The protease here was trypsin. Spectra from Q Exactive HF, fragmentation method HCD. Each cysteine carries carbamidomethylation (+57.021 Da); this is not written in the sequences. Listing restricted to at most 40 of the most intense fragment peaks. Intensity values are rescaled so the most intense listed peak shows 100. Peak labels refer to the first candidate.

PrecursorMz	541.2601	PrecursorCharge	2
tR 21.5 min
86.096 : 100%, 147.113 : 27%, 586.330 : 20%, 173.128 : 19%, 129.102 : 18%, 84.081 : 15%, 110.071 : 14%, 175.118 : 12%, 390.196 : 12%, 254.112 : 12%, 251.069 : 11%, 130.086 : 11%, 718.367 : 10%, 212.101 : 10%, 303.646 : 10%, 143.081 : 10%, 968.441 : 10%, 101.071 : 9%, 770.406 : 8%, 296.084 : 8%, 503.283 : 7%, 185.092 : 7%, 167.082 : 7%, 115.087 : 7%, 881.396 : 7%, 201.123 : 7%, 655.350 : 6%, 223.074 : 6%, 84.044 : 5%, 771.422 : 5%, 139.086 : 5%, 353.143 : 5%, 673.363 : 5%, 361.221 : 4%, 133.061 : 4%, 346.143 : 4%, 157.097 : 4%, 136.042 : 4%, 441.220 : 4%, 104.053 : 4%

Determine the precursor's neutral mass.
From (m/z − 1.00728) × 2 we get 1080.506 Da.

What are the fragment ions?
147.113 -> y(1)+, 390.196 -> y(3)+, 503.283 -> y(4)+, 718.367 -> y(6)+, 881.396 -> y(7)+, 968.441 -> y(8)+, 201.123 -> b(2)+, 129.102 -> y(1)-H2O+, 130.086 -> y(1)-NH3+, 346.143 -> b(3)-H2O+, 173.128 -> a(2)+, 223.074 -> internal-SM[+31.9898]-CO, 251.069 -> internal-SM[+31.9898], 84.044 -> imm E-H2O, 84.081 -> imm K-NH3, 86.096 -> imm L/I, 101.071 -> imm Q, 104.053 -> imm M

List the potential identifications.
LSM[+31.9898]SQLNEK
Estimated confidence: 90%
Could also be: none